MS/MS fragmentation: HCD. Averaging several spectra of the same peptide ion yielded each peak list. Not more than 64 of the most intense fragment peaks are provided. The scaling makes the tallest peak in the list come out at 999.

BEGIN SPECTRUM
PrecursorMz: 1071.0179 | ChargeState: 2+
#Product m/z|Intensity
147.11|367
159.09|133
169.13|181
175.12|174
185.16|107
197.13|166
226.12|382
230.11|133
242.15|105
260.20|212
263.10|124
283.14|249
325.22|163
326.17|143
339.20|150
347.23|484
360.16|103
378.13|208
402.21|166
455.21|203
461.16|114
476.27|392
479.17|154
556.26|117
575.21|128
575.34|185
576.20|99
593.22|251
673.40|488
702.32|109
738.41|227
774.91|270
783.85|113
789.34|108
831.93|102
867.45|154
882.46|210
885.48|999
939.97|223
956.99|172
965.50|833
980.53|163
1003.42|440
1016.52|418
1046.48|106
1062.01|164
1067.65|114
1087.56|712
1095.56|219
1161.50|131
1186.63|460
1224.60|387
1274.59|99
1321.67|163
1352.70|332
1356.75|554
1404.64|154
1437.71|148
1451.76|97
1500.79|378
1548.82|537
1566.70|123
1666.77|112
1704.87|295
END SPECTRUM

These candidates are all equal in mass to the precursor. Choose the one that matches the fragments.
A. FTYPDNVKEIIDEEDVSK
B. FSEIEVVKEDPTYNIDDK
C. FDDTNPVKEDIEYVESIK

Select C (FDDTNPVKEDIEYVESIK). b and y ion matches: 2 for A, 1 for B and 28 for C.

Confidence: 99%
Peak identities: 147.11 = y_1, 169.13 = internal PV-CO, 197.13 = internal PV, 260.20 = y_2, 263.10 = b_2, 325.22 = internal PVK, 347.23 = y_3, 378.13 = b_3, 476.27 = y_4, 479.17 = b_4, 575.21 = b_5-H2O, 575.34 = y_5, 576.20 = b_5-NH3, 593.22 = b_5, 702.32 = b_12++, 738.41 = y_6, 774.91 = y_13++, 783.85 = b_13++, 789.34 = b_7, 831.93 = y_14++, 867.45 = y_7, 882.46 = y_15++, 939.97 = y_16++, 980.53 = y_8, 1046.48 = b_9, 1062.01 = precursor-H2O++, 1095.56 = y_9, 1161.50 = b_10, 1224.60 = y_10, 1274.59 = b_11, 1352.70 = y_11, 1451.76 = y_12, 1548.82 = y_13, 1566.70 = b_13